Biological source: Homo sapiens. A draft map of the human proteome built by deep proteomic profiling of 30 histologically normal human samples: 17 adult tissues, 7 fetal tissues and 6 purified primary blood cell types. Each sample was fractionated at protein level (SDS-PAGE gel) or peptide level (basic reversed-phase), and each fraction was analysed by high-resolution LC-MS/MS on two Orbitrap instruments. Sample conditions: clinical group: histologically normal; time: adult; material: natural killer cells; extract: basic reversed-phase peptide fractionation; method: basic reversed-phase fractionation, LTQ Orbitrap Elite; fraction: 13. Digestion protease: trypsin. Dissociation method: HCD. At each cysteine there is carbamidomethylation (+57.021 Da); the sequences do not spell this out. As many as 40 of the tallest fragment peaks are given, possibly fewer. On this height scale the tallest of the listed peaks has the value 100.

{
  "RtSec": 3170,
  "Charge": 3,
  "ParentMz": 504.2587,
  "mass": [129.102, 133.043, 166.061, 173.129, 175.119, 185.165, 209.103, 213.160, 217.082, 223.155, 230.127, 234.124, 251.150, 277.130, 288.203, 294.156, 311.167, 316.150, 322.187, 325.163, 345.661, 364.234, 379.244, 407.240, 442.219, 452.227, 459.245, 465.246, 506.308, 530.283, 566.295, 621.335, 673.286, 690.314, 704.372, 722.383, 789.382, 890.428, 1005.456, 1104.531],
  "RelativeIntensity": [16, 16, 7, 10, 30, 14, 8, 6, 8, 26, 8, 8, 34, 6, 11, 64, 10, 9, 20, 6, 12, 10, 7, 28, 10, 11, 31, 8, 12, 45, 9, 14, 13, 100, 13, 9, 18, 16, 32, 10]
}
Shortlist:
1. [+43.0058]-LHIVDTVCAHFR (0.99)
PTMs: carbamylation on the N-terminus
Molecular formula: C66H103N21O18S
Species: Homo sapiens
Fragment ions:
129.10 a1
133.04 Imm-C(cam)
175.12 y1
185.17 int(IV-CO)
209.10 int(AH)
213.16 int(IV)
217.08 int(DT)
223.16 int(HI-CO)
230.13 y3++
251.15 int(HI)
294.16 b2
316.15 int(VDT)
322.19 y2
345.66 y5++
379.24 a3
407.24 b3
442.22 y3-NH3
452.23 y11+++
459.25 y3
465.25 int(HIVD)
506.31 b4
530.28 y4
621.34 b5
673.29 y5-NH3
690.31 y5
704.37 b6-H2O
722.38 b6
789.38 y6
890.43 y7
1005.46 y8
1104.53 y9